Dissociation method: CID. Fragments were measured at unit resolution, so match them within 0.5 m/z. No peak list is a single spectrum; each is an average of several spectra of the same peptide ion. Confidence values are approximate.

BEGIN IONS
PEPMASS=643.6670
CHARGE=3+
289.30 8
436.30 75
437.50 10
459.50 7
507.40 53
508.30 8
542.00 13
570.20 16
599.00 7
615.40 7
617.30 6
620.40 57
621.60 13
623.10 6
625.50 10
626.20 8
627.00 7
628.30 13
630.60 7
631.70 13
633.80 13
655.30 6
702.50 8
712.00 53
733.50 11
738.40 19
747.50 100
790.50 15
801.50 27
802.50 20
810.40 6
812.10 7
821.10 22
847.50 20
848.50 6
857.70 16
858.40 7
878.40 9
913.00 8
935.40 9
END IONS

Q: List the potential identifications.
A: AYKTDPTSAFGGIIAFNR
Assignment confidence: 99%

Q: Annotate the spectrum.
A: 289.30 (y2), 436.30 (y3), 507.40 (y4), 508.30 (y4 13C), 542.00 (b10(2+)), 570.20 (b11(2+)), 599.00 (b12(2+)), 620.40 (y5), 621.60 (y5 13C), 655.30 (b13(2+)), 712.00 (b14(2+)), 733.50 (y6), 738.40 (b15-H2O(2+)), 747.50 (b15(2+)), 790.50 (y7), 812.10 (b16-H2O(2+)), 821.10 (b16(2+)), 847.50 (y8), 848.50 (y8 13C), 878.40 (b17(2+)), 935.40 (b9)

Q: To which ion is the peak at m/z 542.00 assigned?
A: The m/z 542.00 peak is b10(2+), meaning the first 10 residues (AYKTDPTSAF), charge 2+.